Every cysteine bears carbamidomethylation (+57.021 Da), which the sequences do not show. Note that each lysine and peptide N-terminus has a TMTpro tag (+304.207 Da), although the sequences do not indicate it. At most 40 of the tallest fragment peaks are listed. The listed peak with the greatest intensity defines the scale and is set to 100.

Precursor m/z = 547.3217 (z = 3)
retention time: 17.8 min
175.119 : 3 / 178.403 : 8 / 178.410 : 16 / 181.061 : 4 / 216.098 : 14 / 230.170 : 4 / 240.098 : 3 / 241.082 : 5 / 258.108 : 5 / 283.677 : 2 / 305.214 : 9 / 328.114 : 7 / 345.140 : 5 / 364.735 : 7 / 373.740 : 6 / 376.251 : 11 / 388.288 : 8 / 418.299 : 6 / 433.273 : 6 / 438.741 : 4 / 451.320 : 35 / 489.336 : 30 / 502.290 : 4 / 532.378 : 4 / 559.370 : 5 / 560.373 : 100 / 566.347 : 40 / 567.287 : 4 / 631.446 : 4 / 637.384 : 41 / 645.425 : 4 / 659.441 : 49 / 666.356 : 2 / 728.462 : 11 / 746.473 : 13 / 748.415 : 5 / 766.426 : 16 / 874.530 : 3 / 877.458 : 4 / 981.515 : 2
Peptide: ALAVSQEADK
Conf.: very high, 99%
Elemental formula: C59[13C]14H124N14[15N]4O23
Calculated monoisotopic mass: 1638.9438 Da
Intensity explained: 81%
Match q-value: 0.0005
Precursor neutral mass: 1638.943 Da
Residues the ladder does not order: none
Peak identities:
mz,ion
560.373,b3
659.441,b4
637.384,y3
566.347,y2
451.320,y1
489.336,b2
766.426,y4
216.098,int. SQ
746.473,b5
728.462,b5-18
376.251,b1
305.214,cleaved tag
345.140,int. SQE
258.108,int. QE
748.415,y4-18
631.446,a4
438.741,y5-18^2
877.458,y5-17
532.378,a3
874.530,b6
240.098,int. QE-18
283.677,y2^2
981.515,y6

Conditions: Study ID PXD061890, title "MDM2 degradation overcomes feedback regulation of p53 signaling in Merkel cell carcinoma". Sample: Homo sapiens. Protease: trypsin. Instrument used: Orbitrap Fusion Lumos. Fragmentation used: HCD.